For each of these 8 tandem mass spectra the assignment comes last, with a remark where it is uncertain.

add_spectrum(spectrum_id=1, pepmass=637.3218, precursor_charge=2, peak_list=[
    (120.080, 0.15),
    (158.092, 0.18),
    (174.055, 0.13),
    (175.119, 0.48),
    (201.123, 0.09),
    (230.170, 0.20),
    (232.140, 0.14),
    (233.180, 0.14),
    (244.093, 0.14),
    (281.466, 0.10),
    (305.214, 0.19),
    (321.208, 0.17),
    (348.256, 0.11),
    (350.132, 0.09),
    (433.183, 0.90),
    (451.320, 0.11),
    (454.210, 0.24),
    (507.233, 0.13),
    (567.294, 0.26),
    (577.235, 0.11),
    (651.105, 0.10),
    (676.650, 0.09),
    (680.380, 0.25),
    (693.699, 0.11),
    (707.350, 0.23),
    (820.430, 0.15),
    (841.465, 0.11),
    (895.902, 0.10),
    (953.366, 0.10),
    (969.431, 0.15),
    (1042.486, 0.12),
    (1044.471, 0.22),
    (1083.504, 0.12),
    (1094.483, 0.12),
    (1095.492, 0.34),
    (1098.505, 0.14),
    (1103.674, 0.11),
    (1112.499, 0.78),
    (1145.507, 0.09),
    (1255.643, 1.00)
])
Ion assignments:
y1 175.119
y2 232.140
y4 507.233
y6 707.350
y7 820.430
b1 454.210
b2 567.294
b3 680.380
y1-NH3 158.092
y3-NH3 433.183
y5-NH3 577.235
tag ion 305.214
Suggested sequence: [+304.2071]-C[+45.9877]IISGW[+31.9898]GR - 0.40

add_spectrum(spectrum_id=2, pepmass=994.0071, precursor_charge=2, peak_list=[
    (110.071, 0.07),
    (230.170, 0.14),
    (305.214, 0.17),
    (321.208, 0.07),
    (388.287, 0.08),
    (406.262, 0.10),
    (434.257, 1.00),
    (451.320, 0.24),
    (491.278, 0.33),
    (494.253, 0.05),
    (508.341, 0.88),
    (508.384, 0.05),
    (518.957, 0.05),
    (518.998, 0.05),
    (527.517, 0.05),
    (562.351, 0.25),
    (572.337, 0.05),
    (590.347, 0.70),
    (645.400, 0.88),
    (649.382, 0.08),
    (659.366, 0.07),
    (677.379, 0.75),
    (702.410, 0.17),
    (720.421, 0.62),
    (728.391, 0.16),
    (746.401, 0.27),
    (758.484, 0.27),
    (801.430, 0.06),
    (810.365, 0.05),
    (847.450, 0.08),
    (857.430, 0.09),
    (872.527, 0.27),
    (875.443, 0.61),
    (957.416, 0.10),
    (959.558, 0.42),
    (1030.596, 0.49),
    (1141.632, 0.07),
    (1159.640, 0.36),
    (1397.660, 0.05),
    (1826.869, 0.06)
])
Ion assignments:
y1 451.320
y2 508.341
y3 645.400
y4 758.484
y5 872.527
y6 959.558
y7 1030.596
y8 1159.640
b1 434.257
b2 491.278
b3 590.347
b4 677.379
y8-H2O 1141.632
b3-H2O 572.337
b4-H2O 659.366
a1 406.262
a3 562.351
a4 649.382
imm. H 110.071
tag ion 305.214
Suggested sequence: [+304.2071]-EGVSC[+45.9877]EASNIHGK[+304.2071] via the M+2 peak - 0.90

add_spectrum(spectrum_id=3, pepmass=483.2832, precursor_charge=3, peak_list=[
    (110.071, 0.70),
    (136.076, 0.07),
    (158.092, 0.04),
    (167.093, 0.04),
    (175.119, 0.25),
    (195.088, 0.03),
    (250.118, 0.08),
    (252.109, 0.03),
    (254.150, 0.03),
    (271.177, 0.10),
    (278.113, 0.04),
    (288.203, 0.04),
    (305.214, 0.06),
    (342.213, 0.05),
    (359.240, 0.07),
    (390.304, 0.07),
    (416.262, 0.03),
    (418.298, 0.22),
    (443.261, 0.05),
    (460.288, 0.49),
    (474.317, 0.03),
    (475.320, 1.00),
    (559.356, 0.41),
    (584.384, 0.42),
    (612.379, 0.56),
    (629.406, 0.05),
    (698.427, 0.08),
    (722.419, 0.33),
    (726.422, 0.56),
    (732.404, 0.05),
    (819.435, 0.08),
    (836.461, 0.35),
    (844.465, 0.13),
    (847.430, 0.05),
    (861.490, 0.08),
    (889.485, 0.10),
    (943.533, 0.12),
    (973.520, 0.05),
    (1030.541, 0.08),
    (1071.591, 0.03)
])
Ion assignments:
y1 175.119
y2 288.203
y3 359.240
y4 460.288
y5 559.356
y6 722.419
y7 836.461
y8 973.520
y9 1030.541
b1 418.298
b2 475.320
b3 612.379
b4 726.422
b5 889.485
y1-NH3 158.092
y2-NH3 271.177
y3-NH3 342.213
y4-NH3 443.261
y7-NH3 819.435
b7-H2O 1071.591
a1 390.304
a3 584.384
a4 698.427
a5 861.490
int GH-CO 167.093
int GH 195.088
int NY-CO 250.118
int HN 252.109
int NY 278.113
imm. H 110.071
imm. Y 136.076
tag ion 305.214
Suggested sequence: [TMTpro]-LGHNYVTAIR - 0.99

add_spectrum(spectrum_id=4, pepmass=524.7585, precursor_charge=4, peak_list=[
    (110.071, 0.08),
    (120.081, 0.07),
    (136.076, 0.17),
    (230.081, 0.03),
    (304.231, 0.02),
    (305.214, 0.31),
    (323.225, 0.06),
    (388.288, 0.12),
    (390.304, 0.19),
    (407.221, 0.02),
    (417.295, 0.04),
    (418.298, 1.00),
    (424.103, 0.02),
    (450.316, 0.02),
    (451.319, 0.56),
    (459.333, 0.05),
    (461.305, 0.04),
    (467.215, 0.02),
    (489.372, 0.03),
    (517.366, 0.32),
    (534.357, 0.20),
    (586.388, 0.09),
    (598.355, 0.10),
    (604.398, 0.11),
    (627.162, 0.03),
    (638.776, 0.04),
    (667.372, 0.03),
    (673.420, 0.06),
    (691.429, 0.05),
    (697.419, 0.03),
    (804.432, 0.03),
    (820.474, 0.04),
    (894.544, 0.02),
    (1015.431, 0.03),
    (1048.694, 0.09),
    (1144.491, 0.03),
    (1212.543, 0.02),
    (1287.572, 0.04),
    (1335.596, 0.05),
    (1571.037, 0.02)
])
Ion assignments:
y1 451.319
y2 598.355
y5 1015.431
y7^2 638.776
b1 418.298
b2 517.366
b3 604.398
b4 691.429
b5 820.474
b9 1335.596
y2-CH4SO 534.357
y3-CH4SO 697.419
y6-H2O 1144.491
y7-CH4SO 1212.543
b3-H2O 586.388
b4-H2O 673.420
a1 390.304
a2 489.372
imm. F 120.081
imm. Y 136.076
tag ion 305.214
Suggested sequence: [TMTpro]-LVSSENFDDYM[Oxidation]K[TMTpro] + an aluminium ion in place of three protons (+23.958 Da) (site open) - 0.90

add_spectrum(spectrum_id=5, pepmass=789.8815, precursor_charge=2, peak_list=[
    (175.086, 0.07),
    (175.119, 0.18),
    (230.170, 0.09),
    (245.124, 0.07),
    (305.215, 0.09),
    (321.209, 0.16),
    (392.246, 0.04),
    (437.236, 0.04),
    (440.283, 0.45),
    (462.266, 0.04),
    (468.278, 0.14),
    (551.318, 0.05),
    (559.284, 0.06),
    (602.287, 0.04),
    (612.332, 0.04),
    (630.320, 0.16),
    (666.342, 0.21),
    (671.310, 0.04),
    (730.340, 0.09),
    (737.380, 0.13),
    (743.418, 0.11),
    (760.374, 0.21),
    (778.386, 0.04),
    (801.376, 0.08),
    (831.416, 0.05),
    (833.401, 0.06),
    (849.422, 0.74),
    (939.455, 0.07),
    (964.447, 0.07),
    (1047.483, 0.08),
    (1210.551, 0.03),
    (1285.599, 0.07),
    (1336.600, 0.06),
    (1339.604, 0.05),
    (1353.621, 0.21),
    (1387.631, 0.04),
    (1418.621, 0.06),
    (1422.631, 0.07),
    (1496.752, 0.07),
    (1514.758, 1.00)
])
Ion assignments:
y1 175.119
y4 462.266
y6 778.386
y7 849.422
y8 964.447
b1 468.278
b3 730.340
b4 801.376
y2-NH3 245.124
y5-NH3 559.284
y6-H2O 760.374
y7-H2O 831.416
y9-CH4SO 1047.483
b2-CH4SO 551.318
b3-CH4SO 666.342
b4-CH4SO 737.380
b5-CH4SO 939.455
a1 440.283
tag ion 305.215
Suggested sequence: [TMTpro]-YM[Oxidation]DAW[Oxidation]NTVSR - 0.75

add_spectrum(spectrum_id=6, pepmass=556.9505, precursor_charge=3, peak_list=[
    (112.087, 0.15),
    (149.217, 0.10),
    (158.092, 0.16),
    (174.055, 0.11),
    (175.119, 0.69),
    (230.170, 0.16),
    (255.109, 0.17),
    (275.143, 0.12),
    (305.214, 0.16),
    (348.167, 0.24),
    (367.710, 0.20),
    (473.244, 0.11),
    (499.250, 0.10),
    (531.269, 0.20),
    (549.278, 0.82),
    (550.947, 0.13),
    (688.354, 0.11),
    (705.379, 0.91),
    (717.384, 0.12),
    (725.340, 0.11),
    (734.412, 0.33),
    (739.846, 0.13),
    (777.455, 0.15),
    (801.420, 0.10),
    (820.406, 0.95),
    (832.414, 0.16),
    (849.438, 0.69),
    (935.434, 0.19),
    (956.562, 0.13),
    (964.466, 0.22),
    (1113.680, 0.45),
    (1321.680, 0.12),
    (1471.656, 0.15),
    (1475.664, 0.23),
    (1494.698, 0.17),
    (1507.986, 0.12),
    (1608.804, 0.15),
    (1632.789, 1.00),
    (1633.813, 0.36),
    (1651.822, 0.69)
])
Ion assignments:
y1 175.119
y4 549.278
y4^2 275.143
y5 705.379
y6 820.406
y7 935.434
b4 734.412
b4^2 367.710
b5 849.438
b6 964.466
y1-NH3 158.092
y2-NH3 348.167
y4-H2O 531.269
y5-NH3 688.354
b4-NH3 717.384
b5-NH3 832.414
p-H2O^3 550.947
imm. R-NH3 112.087
tag ion 305.214
Suggested sequence: [TMTpro]-RGTDDDRPSW[Trp->Kynurenin]R - 0.90

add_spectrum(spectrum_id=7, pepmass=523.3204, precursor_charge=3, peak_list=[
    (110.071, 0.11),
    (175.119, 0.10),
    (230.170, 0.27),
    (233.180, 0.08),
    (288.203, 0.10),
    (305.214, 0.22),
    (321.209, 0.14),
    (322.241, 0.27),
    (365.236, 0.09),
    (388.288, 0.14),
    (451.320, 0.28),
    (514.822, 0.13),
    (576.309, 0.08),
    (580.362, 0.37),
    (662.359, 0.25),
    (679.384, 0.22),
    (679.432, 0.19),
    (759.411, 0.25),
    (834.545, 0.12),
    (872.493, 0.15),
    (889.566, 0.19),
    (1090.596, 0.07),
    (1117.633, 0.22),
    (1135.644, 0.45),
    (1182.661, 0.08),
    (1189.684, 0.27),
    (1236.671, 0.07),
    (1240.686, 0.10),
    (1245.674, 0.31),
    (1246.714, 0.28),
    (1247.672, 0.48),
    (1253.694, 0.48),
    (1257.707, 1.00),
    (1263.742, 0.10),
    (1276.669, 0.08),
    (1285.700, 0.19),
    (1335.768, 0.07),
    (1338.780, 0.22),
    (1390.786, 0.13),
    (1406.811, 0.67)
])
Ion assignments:
y1 451.320
y2 580.362
y3 679.432
y5 889.566
b2 679.384
b6 1117.633
y6-NH3^2 514.822
b2-NH3 662.359
b3-NH3 759.411
b4-NH3 872.493
tag ion 305.214
Suggested sequence: [TMTpro]-W[Dioxidation]RPLVEK[TMTpro] - 0.90

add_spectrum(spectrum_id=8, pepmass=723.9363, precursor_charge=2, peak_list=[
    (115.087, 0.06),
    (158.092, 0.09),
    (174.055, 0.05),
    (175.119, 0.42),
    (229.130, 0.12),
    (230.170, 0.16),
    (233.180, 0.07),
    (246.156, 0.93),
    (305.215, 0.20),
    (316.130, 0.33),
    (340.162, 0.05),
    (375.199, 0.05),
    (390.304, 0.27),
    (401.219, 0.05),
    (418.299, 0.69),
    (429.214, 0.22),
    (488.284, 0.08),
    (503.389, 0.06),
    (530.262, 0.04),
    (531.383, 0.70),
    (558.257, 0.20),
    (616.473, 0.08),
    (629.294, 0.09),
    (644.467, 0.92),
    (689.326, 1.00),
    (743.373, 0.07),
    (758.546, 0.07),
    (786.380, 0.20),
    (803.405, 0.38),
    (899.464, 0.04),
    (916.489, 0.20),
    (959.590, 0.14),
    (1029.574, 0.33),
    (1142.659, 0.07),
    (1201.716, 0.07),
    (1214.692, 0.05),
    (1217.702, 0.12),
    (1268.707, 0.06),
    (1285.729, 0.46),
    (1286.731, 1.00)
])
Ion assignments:
y1 175.119
y2 246.156
y3 375.199
y4 488.284
y6 803.405
y7 916.489
y8 1029.574
b1 418.299
b2 531.383
b3 644.467
b5 959.590
b7 1201.716
y1-NH3 158.092
y2-NH3 229.130
y5-NH3 689.326
y6-NH3 786.380
y7-NH3 899.464
a1 390.304
a2 503.389
a3 616.473
int PW[Dioxidation] 316.130
int LPW[Dioxidation] 429.214
int PW[Dioxidation]LE 558.257
int PW[Dioxidation]LEA 629.294
tag ion 305.215
Suggested sequence: [TMTpro]-LLLPW[Dioxidation]LEAR - 0.90

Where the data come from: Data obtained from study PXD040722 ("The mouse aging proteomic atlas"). The sample analysed here came from Mus musculus. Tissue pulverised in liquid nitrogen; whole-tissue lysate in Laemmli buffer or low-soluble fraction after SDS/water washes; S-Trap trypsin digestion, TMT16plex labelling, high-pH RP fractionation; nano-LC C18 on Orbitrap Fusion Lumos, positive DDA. The digestion used trypsin. Acquired on Orbitrap Fusion Lumos.